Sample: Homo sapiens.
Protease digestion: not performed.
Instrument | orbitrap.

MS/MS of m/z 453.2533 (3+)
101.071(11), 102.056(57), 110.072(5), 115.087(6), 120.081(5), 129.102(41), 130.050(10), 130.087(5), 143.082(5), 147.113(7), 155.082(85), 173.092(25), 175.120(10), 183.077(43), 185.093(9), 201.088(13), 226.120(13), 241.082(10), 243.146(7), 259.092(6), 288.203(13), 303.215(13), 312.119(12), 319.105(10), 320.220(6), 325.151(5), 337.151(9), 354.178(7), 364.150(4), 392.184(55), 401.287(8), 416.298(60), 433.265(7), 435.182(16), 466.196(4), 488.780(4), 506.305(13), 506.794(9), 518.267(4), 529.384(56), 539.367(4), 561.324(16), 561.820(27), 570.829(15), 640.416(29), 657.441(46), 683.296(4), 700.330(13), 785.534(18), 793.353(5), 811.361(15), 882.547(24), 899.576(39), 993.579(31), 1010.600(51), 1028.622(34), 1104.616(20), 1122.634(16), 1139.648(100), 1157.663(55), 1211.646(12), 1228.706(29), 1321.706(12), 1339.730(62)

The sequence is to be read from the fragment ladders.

Precursor: m/z 453.2533; charge: 3+; neutral mass: 1356.738 Da.

We read the y series from the C-terminus, starting from water plus a proton (19.018):
y1 147.113: +128.095 = K
y2 303.215: +156.102 = R
y3 416.298: +113.083 = L/I
y4 529.384: +113.086 = L/I
y5 657.441: +128.057 = Q
y6 785.534: +128.093 = K
y7 899.576: +114.042 = N
y8 1028.622: +129.046 = E
y9 1157.663: +129.041 = E
y10 1228.706: +71.043 = A
Going from the last y ion to the whole peptide (MH+): 129.04 = E

In the b series, reading runs from the N-terminus and begins at a proton (1.007):
b2 201.088: +200.081 = perhaps A + E, or C + P (order unknown)
b(n) 1211.646: +1010.558 = a gap, left open
The gap from the last b ion to the whole peptide (MH+, less water) is 128.09, which corresponds to K

The spectrum is assigned to EAEENKQIIRK, calculated mass 1356.736 Da. The ladders do not distinguish L from I.

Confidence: near certain
Interpreted peaks: y1 = 147.113, y2 = 303.215, y3 = 416.298, y4 = 529.384, y5 = 657.441, y6 = 785.534, y7 = 899.576, y8 = 1028.622, y9 = 1157.663, y10 = 1228.706, b2 = 201.088, b10 = 1211.646, y1-18 = 129.102, y1-17 = 130.087, y5-17 = 640.416, y7-17 = 882.547, y8-18 = 1010.600, y8-17^2+ = 506.305, y9-18 = 1139.648, y9-17^2+ = 570.829, b2-18 = 183.077, b3-18 = 312.119, b6-18 = 683.296, b7-18 = 811.361, a1 = 102.056, a2 = 173.092, internal EE-18 = 241.082, internal NK = 243.146, internal EE = 259.092, Q immonium = 101.071